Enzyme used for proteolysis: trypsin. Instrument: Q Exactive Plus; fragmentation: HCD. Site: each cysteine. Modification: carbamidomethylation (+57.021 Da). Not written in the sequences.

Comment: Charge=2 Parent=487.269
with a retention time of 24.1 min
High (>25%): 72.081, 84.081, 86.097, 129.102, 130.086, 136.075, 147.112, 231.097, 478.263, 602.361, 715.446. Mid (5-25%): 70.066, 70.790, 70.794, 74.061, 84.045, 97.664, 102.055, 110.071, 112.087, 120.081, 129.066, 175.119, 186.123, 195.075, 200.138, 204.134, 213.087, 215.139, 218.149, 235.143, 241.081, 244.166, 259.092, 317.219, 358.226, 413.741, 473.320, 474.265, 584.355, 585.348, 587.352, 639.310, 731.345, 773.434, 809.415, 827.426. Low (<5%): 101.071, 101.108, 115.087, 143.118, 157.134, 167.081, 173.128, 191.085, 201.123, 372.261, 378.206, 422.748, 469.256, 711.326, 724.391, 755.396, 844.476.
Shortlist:
* EELERGLK (98%)
Explained intensity: 66%; Measured neutral mass: 972.523 Da; Termini: one end was not made by the enzyme
Identified fragments: 86.097 is Imm-L/I | 129.102 is y1-H2O+ | 84.081 is Imm-K-NH3 | 478.263 is p-H2O++ | 147.112 is y1+ | 715.446 is y6+ | 602.361 is y5+ | 130.086 is y1-NH3+ | 231.097 is a2+ | 84.045 is Imm-E-H2O | 102.055 is a1+ | 358.226 is y6++ | 259.092 is b2+ | 241.081 is b2-H2O+ | 473.320 is y4+ | 639.310 is b5-H2O+ | 827.426 is b7+ | 413.741 is y7-H2O++ | 809.415 is b7-H2O+ | 584.355 is y5-H2O+ | 317.219 is y3+ | 112.087 is Imm-R-NH3 | 101.108 is Imm-K | 422.748 is y7++